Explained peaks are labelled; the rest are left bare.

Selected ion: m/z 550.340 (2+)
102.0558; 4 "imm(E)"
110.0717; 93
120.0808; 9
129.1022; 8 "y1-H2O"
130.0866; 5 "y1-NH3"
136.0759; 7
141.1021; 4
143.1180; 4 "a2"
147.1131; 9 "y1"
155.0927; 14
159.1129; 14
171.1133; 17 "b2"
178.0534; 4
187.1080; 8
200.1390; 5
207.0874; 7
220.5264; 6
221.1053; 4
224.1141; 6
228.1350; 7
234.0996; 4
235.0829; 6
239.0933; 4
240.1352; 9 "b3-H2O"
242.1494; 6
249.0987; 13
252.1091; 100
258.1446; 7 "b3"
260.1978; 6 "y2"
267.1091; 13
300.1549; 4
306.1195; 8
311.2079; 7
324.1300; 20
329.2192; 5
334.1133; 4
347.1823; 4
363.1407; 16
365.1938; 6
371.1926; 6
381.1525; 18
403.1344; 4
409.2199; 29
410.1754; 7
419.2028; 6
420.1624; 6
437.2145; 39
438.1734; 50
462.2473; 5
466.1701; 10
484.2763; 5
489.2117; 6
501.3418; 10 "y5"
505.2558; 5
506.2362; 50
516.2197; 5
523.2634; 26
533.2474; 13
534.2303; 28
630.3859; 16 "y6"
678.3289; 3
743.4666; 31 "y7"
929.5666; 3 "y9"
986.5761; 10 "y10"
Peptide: LGSVIEGALLK, 90%
Formula: C50H90N12O15
Explained intensity: 16%
Backbone bonds with an ion: 8 of 10
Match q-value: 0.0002
Neutral mass: 1098.665 Da
Residues whose order the peaks leave open: G7-L9

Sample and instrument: Protein cleavage by trypsin. Analysis was carried out on Orbitrap Fusion. Fragments with a clear isotope pattern were recalculated as singly charged ions.